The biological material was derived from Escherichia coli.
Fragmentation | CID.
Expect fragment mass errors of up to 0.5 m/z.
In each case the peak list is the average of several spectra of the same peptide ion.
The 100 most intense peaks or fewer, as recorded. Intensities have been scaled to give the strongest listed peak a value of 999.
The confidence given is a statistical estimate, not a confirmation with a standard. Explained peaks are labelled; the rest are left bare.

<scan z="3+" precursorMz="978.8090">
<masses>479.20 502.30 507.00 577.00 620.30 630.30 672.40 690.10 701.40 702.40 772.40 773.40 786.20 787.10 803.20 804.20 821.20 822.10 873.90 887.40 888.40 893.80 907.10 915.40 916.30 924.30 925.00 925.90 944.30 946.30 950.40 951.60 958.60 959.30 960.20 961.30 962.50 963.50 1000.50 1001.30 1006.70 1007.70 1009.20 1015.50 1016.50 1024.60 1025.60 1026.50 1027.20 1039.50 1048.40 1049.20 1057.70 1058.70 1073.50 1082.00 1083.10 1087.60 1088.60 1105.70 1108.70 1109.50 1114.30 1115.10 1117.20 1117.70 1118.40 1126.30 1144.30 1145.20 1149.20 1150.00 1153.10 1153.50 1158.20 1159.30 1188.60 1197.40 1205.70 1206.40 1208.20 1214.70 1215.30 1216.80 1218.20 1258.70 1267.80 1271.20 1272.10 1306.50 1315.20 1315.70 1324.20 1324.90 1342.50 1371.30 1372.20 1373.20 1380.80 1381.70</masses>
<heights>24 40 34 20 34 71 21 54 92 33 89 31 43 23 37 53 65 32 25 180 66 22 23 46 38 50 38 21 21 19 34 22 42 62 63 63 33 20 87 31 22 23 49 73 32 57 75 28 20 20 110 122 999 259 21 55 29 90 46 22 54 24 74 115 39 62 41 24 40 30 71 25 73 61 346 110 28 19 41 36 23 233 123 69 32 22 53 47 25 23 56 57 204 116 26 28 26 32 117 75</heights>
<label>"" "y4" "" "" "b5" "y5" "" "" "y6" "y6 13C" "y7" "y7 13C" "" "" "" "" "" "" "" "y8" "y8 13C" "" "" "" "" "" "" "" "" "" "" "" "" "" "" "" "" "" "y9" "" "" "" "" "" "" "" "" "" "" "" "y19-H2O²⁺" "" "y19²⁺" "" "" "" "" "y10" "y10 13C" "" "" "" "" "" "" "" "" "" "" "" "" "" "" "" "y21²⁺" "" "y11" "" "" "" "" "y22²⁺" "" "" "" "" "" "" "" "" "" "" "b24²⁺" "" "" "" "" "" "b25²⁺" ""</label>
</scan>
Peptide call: FDMIISNPPFHDGM(ox)QTSLDAAQTLIR
Match confidence: secure, 99%
Formula: C128H200N34O41S2
Backbone bonds with an ion: 13 of 25
From protein: Ribosomal RNA small subunit methyltransferase C (rsmC, P39406)
Protein's organism: Escherichia coli
Residues whose order the peaks leave open: F1-I4, S6-N7, P8-Q15, T23-L24